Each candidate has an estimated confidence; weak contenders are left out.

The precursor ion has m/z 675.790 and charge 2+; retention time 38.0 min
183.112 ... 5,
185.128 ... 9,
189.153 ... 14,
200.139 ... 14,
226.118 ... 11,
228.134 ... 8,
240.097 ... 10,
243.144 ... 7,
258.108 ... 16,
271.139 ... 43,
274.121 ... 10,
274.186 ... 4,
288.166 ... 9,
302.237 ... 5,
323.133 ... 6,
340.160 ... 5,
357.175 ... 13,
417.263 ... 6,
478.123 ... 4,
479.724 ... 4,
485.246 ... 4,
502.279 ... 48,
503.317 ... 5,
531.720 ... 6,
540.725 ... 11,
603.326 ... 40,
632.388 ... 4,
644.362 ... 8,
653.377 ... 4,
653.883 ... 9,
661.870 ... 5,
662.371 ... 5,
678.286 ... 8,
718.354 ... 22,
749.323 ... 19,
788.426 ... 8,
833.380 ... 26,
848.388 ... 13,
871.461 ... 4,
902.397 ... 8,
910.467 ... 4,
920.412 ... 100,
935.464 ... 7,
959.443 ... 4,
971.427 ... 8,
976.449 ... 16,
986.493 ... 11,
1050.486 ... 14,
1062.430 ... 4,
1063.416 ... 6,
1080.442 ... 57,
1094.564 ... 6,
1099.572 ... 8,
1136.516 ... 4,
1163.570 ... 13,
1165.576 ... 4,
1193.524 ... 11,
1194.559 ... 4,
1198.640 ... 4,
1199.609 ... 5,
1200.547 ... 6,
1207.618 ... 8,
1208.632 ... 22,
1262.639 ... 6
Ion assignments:
| m/z | ion |
|---|---|
| 920.412 | y8+ |
| 1080.442 | y9+ |
| 502.279 | y4+ |
| 271.139 | b2+ |
| 603.326 | y5+ |
| 833.380 | y7+ |
| 718.354 | y6+ |
| 540.725 | y9++ |
| 1193.524 | y10+ |
| 274.121 | int(LC[Carbamidomethyl]) |
| 902.397 | y8-H2O+ |
| 243.144 | a2+ |
| 1063.416 | y9-NH3+ |
| 531.720 | y9-H2O++ |
| 1062.430 | y9-H2O+ |
| 478.123 | int(C[Carbamidomethyl]SDD) |
| 274.186 | y2+ |
Proposed peptide: [Carbamyl]-NLC[Carbamidomethyl]SDDTPMVR
Posterior probability: 99%
Also possible: none in contention
Chemical formula: C52H87N17O21S2
Intensity explained: 51%
Protein's organism: Homo sapiens
Residues the ladder does not order: P8-M9, V10-R11

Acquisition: Source organism: Homo sapiens. Sample conditions: strain: BT-474; material: cultured breast cancer cells; extract: full proteome, hydrophilic strong anion exchange fractionation; fraction: 8. Peptides were generated by digestion with trypsin. Fragmentation technique: HCD.